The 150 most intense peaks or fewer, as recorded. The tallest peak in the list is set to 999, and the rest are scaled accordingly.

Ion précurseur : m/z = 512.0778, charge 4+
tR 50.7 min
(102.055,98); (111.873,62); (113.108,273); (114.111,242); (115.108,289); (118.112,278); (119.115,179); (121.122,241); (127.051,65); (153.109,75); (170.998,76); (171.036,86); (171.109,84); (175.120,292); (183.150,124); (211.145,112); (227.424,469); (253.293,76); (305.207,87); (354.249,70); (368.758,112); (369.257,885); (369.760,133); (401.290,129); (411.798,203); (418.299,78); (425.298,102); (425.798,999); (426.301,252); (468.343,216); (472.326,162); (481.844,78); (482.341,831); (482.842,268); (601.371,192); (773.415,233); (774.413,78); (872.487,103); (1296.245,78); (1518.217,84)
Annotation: 175.120 = y1 +R, 401.290 = y3 +LI, 472.326 = y4 +A, 601.371 = y5 +E, 773.415 = y7 +GD, 872.487 = y8 +V, 369.257 = b1++ +(+304.21)-K(+304.21), 425.798 = b2++ +L, 482.341 = b3++ +L, 183.150 = internal LP-CO, 211.145 = internal LP, 102.055 = Imm-E, 113.108 = tag reporter, 114.111 = tag reporter, 115.108 = tag reporter, 118.112 = tag reporter, 119.115 = tag reporter, 121.122 = tag reporter, 369.760 = b1++ isotope, 426.301 = b2++ isotope, 482.842 = b3++ isotope, 774.413 = y7 isotope
Match: (+304.21)-K(+304.21)LLPLVGDEALIR, probability 99%
Modified residues: an iTRAQ 8-plex tag on the N-terminus and an iTRAQ 8-plex tag on K1
Calculated monoisotopic mass: 2044.2870 Da
Precursor mass error: -2.4 ppm
Bonds covered: 9 of 12
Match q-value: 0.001
Neutral mass: 2044.282 Da
Order not fixed by the main ion series: P4-L5, G7-D8

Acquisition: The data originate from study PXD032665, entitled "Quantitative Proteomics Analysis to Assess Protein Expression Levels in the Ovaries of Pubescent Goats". Sample organism: Capra hircus. Conditions of this sample: strain: Anhui white goat; material: ovary; itraq mix: prepubertal and pubertal ovaries. Peptides were generated by digestion with trypsin. Spectrometer: Q Exactive HF.